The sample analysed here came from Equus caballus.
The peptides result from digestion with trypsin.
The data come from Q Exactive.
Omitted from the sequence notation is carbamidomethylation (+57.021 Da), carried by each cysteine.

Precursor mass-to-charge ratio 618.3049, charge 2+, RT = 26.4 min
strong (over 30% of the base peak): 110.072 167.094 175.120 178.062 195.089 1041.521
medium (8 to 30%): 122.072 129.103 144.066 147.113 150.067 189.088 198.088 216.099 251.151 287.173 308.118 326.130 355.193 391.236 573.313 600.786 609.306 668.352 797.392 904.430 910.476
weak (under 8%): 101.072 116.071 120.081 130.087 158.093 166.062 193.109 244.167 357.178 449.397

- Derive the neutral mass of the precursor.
  The value is 1234.595 Da, the product of (m/z − 1.00728) and 2.

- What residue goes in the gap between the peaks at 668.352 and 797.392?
  Measured gap 129.040 versus residue mass 129.043: a match to glutamate (E).

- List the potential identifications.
  GHMLENHIER - 0.99

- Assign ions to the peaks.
  110.072 [imm. H], 158.093 [y_1-NH3], 167.094 [a_2], 175.120 [y_1], 195.089 [b_2], 251.151 [int. HI], 308.118 [b_3-H2O], 326.130 [b_3], 357.178 [int. LEN], 668.352 [y_5], 797.392 [y_6], 910.476 [y_7], 1041.521 [y_8]

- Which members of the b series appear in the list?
  b2 and b3.